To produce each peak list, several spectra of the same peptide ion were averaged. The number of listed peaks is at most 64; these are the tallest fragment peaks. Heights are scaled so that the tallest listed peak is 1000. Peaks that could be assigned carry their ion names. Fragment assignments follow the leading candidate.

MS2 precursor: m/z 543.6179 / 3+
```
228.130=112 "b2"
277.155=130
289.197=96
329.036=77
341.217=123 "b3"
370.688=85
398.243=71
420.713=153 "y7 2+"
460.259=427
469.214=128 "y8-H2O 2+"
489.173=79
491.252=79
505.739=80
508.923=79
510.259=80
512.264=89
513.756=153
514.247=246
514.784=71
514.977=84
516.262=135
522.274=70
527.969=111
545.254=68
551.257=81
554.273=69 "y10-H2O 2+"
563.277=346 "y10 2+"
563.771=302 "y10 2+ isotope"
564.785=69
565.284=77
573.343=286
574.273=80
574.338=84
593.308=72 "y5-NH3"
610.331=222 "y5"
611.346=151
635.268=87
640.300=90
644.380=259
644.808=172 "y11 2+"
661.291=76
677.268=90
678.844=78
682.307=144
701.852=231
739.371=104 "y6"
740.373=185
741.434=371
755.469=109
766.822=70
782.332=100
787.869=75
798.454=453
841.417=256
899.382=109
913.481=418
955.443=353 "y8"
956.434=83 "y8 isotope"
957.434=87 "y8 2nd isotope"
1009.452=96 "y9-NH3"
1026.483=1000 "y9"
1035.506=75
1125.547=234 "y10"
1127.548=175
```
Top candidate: NILYVADTENHALR (99%)
Modifications: none | Chemical formula: C71H113N21O23 | Explained intensity: 36%

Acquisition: The sample was prepared from Zea mays. The spectra were recorded with CID fragmentation.